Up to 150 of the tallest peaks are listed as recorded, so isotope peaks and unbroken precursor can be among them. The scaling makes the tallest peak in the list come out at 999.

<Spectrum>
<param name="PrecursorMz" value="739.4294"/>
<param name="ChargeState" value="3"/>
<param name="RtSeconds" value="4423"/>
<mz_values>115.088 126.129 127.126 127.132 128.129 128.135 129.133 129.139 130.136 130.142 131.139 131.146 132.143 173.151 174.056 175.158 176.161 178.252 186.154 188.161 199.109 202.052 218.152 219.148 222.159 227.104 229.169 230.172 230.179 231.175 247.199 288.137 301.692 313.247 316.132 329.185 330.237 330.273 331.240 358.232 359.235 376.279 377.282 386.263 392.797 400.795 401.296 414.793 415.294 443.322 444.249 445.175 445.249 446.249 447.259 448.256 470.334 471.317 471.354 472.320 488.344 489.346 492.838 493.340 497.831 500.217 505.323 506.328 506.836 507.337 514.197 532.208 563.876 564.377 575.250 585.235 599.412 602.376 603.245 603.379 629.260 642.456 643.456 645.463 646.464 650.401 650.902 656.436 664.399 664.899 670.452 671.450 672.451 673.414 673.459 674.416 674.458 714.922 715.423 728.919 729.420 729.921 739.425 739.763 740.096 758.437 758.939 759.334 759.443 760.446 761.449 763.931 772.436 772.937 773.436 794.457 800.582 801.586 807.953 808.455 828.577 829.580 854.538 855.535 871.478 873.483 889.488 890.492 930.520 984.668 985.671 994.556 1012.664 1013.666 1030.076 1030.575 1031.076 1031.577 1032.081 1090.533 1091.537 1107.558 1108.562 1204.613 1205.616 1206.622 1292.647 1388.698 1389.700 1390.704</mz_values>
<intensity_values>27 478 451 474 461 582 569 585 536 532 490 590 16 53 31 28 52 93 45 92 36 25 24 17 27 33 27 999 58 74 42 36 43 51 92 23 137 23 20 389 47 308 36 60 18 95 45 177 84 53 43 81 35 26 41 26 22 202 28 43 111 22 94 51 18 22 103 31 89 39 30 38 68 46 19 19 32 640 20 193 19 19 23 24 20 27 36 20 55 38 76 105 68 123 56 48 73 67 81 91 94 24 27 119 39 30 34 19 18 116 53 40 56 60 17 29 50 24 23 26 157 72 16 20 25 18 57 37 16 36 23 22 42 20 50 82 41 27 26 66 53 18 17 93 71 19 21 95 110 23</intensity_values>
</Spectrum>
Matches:
#1 [+229.1629]-QLK[+229.1629]PSPW[+31.9898]ESAPEK[+229.1629], fairly high, 90%
Modified residues: a TMT 6/10/11-plex tag on the N-terminus, a TMT 6/10/11-plex tag on K3, dioxidation on W7 and a TMT 6/10/11-plex tag on K13
Elemental formula: C92[13C]12H165N20[15N]3O29
Precursor mass error: +9.3 ppm
Matched intensity: 80%
Backbone bonds with an ion: 11 of 12
Observed mass: 2215.266 Da
Fragment matches: 126.13 (reporter ion), 127.13 (reporter ion), 127.13 (reporter ion), 128.13 (reporter ion), 128.14 (reporter ion), 129.13 (reporter ion), 129.14 (reporter ion), 130.14 (reporter ion), 130.14 (reporter ion), 131.14 (reporter ion), 131.15 (reporter ion), 132.14 (reporter ion isotope), 199.11 (internal PE-28), 227.10 (internal PE), 230.17 (cleaved tag), 231.18 (cleaved tag isotope), 288.14 (internal PW[+31.9898]-28), 301.69 (y3^2), 316.13 (internal PW[+31.9898]), 330.24 (a1), 331.24 (a1 isotope), 358.23 (b1), 359.24 (b1 isotope), 376.28 (y1), 377.28 (y1 isotope), 414.79 (b3^2), 415.29 (b3^2 isotope), 443.32 (a2), 445.18 (internal PW[+31.9898]E), 471.32 (b2), 471.35 (internal LK[+229.1629]), 472.32 (b2 isotope), 497.83 (b5-18^2), 500.22 (internal PSPW[+31.9898]), 505.32 (y2), 506.33 (y2 isotope), 506.84 (b5^2), 507.34 (b5^2 isotope), 532.21 (internal SPW[+31.9898]E), 602.38 (y3), 603.25 (internal PW[+31.9898]ESA), 603.38 (y3 isotope), 629.26 (internal PSPW[+31.9898]E), 664.40 (b7^2), 664.90 (b7^2 isotope), 673.41 (y4), 674.42 (y4 isotope), 728.92 (b8^2), 729.42 (b8^2 isotope), 729.92 (b8^2 2nd isotope), 739.43 (precursor^3), 760.45 (y5), 761.45 (y5 isotope), 772.44 (b9^2), 772.94 (b9^2 isotope), 773.44 (b9^2 2nd isotope), 800.58 (a3), 801.59 (a3 isotope), 807.95 (b10^2), 808.46 (b10^2 isotope), 828.58 (b3), 829.58 (b3 isotope), 871.48 (y6-18), 873.48 (y11^2), 889.49 (y6), 890.49 (y6 isotope), 984.67 (a5), 985.67 (a5 isotope), 1012.66 (b5), 1013.67 (b5 isotope), 1090.53 (y7-17), 1091.54 (y7-17 isotope), 1107.56 (y7), 1108.56 (y7 isotope), 1204.61 (y8), 1205.62 (y8 isotope), 1206.62 (y8 2nd isotope), 1388.70 (y10), 1389.70 (y10 isotope), 1390.70 (y10 2nd isotope)

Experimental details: Taxon: Desulfitobacterium hafniense DCB-2. Experimental condition: strain: DCB-2; material: cells; extract: OFF-Gel peptide fraction; fraction: 07. Digestion was done with trypsin. Fragmentation: HCD; instrument: Orbitrap Fusion Lumos.